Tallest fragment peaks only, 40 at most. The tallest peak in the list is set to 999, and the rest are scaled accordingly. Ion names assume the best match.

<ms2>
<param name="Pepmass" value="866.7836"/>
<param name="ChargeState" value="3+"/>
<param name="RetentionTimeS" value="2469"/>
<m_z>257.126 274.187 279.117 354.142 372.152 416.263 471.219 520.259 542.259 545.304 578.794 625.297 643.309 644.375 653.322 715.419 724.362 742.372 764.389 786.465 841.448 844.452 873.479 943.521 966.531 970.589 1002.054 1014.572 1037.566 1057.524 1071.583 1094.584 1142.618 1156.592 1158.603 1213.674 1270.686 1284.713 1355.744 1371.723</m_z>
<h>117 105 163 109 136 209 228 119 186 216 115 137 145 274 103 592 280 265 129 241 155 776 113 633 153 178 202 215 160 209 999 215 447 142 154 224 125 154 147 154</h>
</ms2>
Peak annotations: b4 at 257.126 | y2 at 274.187 | b5-H2O at 354.142 | b5 at 372.152 | y4 at 416.263 | b6 at 471.219 | b7 at 542.259 | y5 at 545.304 | b8-H2O at 625.297 | b8 at 643.309 | y6 at 644.375 | y7 at 715.419 | b9-H2O at 724.362 | b9 at 742.372 | b10 at 841.448 | y8 at 844.452 | y9 at 943.521 | y10 at 1014.572 | b12 at 1057.524 | y11 at 1071.583 | y12 at 1142.618 | b13 at 1156.592 | y13 at 1270.686 | y14 at 1371.723
Peptide call: AGGADVATVVTDVATQAGAVEAVEAAVR - very high
Formula: C109H184N32O41; Calculated mass: 2597.3297 Da; Precursor error: -0.3 ppm; Share of listed intensity explained: 73%; Cleavages seen: 21 of 27; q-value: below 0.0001; Protein: 3-oxoacyl-(Acyl-carrier-protein) reductase (MXAN_6909, Q1CX50); Residues: 53-80; Organism: Myxococcus xanthus; Neutral mass: 2597.329 Da
Probably mixed in: FMVAANEAIAGWLLAR (2+), giving b2 at 279.117 | b5 at 520.259 | y7 at 786.465 | y9 at 970.589 | y11 at 1213.674 | y12 at 1284.713 | y13 at 1355.744

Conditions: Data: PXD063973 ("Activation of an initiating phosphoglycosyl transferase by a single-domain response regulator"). Sample: Myxococcus xanthus DK 1622. Experimental condition: strain: DK1622 background; material: cells. Proteins were proteolysed with trypsin. Spectra were recorded on Orbitrap Exploris 480 using HCD fragmentation.